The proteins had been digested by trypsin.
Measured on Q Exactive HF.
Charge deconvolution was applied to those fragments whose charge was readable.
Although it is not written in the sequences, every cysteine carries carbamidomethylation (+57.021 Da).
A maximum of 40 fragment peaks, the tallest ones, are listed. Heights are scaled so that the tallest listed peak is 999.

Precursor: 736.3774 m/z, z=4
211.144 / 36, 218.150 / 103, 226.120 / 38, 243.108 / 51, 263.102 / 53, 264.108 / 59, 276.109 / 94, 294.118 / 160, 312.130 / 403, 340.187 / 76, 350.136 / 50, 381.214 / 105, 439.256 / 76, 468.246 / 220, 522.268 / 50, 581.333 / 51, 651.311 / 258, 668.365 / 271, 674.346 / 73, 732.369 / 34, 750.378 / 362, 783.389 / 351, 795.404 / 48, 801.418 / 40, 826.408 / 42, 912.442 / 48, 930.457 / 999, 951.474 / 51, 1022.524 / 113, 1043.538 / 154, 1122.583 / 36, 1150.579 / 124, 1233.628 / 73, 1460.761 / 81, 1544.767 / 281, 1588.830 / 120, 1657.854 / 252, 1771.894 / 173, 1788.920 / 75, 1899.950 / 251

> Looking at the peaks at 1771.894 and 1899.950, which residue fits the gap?
The match is glutamine (Q): gap 128.056, residue mass 128.059.

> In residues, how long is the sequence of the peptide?
The peptide is 26 residues long.

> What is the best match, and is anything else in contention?
SSHPIEVPVSRPEEINQIFDSISYAK, 99%

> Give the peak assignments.
930.457: y(8), 312.130: b(3), 750.378: b(7), 783.389: y(7), 1544.767: b(14), 668.365: y(6), 651.311: b(6), 1657.854: b(15), 1899.950: b(17), 468.246: y(4), 1771.894: b(16), 294.118: b(3)-H2O, 1043.538: y(9), 381.214: y(3), 218.150: y(2), 340.187: PIE internal, 439.256: PIEV internal, 263.102: FD internal, 243.108: NQ internal, 581.333: y(5), 522.268: b(5), 350.136: FDS internal, 912.442: y(8)-H2O, 211.144: PI internal, 732.369: b(7)-H2O

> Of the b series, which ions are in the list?
b3, b5, b6, b7, b14, b15, b16 and b17.

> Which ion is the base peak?
The m/z 930.457 peak is y(8), meaning the last 8 residues (FDSISYAK), charge 1+.

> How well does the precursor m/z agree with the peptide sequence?
Against the calculated m/z of 736.3778, the error is -0.6 ppm.

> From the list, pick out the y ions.
y2, y3, y4, y5, y6, y7, y8 and y9.